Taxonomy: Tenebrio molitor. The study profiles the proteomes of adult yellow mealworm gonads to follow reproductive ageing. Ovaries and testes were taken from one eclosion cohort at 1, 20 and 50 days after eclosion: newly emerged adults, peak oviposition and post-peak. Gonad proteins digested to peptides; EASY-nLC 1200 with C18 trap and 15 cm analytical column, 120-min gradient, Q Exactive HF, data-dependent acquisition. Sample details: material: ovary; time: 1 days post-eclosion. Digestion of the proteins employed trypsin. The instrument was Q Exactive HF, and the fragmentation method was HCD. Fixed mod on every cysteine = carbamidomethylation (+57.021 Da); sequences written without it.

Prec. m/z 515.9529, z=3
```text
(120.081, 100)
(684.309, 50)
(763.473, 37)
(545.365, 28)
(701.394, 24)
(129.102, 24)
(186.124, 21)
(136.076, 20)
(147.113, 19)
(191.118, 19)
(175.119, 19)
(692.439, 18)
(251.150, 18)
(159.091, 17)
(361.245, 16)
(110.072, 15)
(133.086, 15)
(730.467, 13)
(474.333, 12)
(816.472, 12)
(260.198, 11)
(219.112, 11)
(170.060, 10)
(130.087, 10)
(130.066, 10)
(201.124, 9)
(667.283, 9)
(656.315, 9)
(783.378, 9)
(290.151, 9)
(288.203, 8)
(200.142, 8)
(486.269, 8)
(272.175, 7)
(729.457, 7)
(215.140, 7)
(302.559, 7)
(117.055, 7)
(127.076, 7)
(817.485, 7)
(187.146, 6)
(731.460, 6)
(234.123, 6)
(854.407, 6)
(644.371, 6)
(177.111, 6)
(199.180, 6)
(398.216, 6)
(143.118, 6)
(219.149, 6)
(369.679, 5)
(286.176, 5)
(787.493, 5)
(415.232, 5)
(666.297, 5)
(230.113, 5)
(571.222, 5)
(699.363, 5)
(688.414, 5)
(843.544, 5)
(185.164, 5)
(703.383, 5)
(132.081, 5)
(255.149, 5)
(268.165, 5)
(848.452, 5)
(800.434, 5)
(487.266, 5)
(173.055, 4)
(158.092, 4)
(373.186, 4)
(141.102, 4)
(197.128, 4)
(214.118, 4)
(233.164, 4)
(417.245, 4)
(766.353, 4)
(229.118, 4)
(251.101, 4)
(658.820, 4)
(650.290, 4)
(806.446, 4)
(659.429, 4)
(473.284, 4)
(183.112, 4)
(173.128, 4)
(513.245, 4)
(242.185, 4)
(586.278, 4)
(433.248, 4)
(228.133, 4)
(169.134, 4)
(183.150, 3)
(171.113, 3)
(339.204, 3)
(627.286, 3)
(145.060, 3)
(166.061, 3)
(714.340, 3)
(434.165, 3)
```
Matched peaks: 147.113 is y1; 260.198 is y2; 361.245 is y3; 474.333 is y4; 545.365 is y5; 692.439 is y6; 763.473 is y7; 251.150 is b2; 398.216 is b3; 513.245 is b4; 627.286 is b5; 684.309 is b6; 783.378 is b7; 854.407 is b8; 129.102 is y1-H2O; 130.087 is y1-NH3; 242.185 is y2-H2O; 666.297 is b6-H2O; 667.283 is b6-NH3; 766.353 is b7-NH3; 656.315 is a6; 143.118 is int(VA-CO); 171.113 is int(VA); 187.146 is int(LT-CO); 191.118 is int(AF-CO); 197.128 is int(LT-H2O); 215.140 is int(LT); 219.112 is int(AF); 228.133 is int(GVA); 268.165 is int(ALT-H2O); 286.176 is int(ALT); 290.151 is int(AFA); 434.165 is int(FDNG); 110.072 is immonium H; 120.081 is immonium F
Candidate: LHFDNGVAFALTLK
How sure: secure
Competing matches: none in contention
Molecular formula: C73H112N18O19
Theoretical neutral mass: 1544.8351 Da
Precursor error: +1.1 ppm
Intensity explained: 53%
Backbone bonds with an ion: 12 of 13
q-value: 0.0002